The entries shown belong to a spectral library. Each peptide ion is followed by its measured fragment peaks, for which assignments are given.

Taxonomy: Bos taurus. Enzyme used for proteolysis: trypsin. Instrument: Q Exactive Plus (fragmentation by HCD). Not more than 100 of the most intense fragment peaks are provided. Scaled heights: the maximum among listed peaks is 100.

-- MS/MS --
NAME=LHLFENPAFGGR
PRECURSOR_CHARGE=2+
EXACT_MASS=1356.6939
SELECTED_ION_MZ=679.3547
123.064 4
123.175 2
138.066 1
158.092 1 y1-NH3
166.061 25
175.119 2 y1
178.134 7
190.134 1
207.160 2
223.155 24 a2
233.165 1
234.123 24
251.150 100 b2
279.145 2
289.162 4 y3
346.224 3 b3-H2O
364.234 38 b3
380.209 2
398.219 1 internal HLF
419.204 1 y4-NH3
426.214 3
436.229 2 y4
483.308 1 a4
507.268 1 y5
511.302 3 b4
527.263 2 internal HLFE
587.292 2 y6-NH3
604.320 17 y6
613.807 2 y11-H2O²⁺
622.812 17 y11²⁺
628.309 1
640.344 2 b5
661.836 5
701.340 2 y7-NH3
718.362 14 y7
754.387 3 b6
829.396 1 y8-H2O
847.406 16 y8
994.473 50 y9
1090.530 1 y10-NH3
1107.558 63 y10
Probability correct: 99%

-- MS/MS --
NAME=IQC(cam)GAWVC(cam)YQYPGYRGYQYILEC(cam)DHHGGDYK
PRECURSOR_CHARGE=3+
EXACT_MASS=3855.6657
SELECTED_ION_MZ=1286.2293
129.102 8 y1-H2O
131.118 41
133.043 7 C(cam) immonium
147.113 6 y1
159.092 9 W immonium
208.097 8
218.059 15 internal C(cam)G
225.123 32 b2-NH3
242.150 90 b2
289.096 76 internal QC(cam)
310.176 43 y2
315.145 8 internal GAW
329.092 19
346.118 6 internal QC(cam)G
367.138 7 internal HGGD
374.186 10 a3
399.144 6
400.128 26
402.181 36 b3
417.154 18 internal QC(cam)GA
447.183 11
452.161 7 internal C(cam)YQ
459.203 7 b4
475.176 23 internal C(cam)GAW
482.221 6 y4
495.199 6
502.249 8
504.194 7
530.243 24 b5
539.247 35 y5
546.249 6
558.211 7
574.244 18
586.208 27
603.235 9
671.298 7
676.305 43 y6
685.277 16
687.331 7
688.326 15 a6
702.304 10
716.317 20 b6
787.393 6 a7
795.351 9 y7-H2O
813.364 100 y7
815.384 26 b7
928.387 12 y8
1056.468 6
1059.964 7
1088.423 18 y9
1141.991 7
1166.517 7
1200.500 10
1205.556 17
1206.011 15
1206.530 30
1206.841 10
1214.549 57 y20²⁺
1216.523 9
1217.461 12 y10
1242.867 16
1249.535 8
1274.884 6
1280.563 9 prec-NH3³⁺
1288.115 8
1296.084 23 y21²⁺
1297.556 13
1330.550 21 y11
1351.599 12 y22-NH3²⁺
1360.102 9 y22²⁺
1367.077 8
1416.608 8
1429.607 8 b11
1432.625 6 y23-H2O²⁺
1441.630 17 y23²⁺
1509.662 6
1510.109 7
1512.669 13
1513.151 24 y24-NH3²⁺
1521.656 57 y24²⁺
1562.186 9 y25-H2O²⁺
1562.685 20 y25-NH3²⁺
1571.191 33 y25²⁺
1591.688 6
1606.694 7 y13
1615.719 12
1645.691 6
1653.691 6
1664.233 34 y26²⁺
1699.742 11 y27²⁺
1719.754 11 y28-NH3²⁺
1728.253 19 y28²⁺
1774.259 7 b29²⁺
1799.262 11 y29-H2O²⁺
1808.266 29 y29²⁺
2229.939 7
2804.277 6
2805.087 6
Probability correct: 99%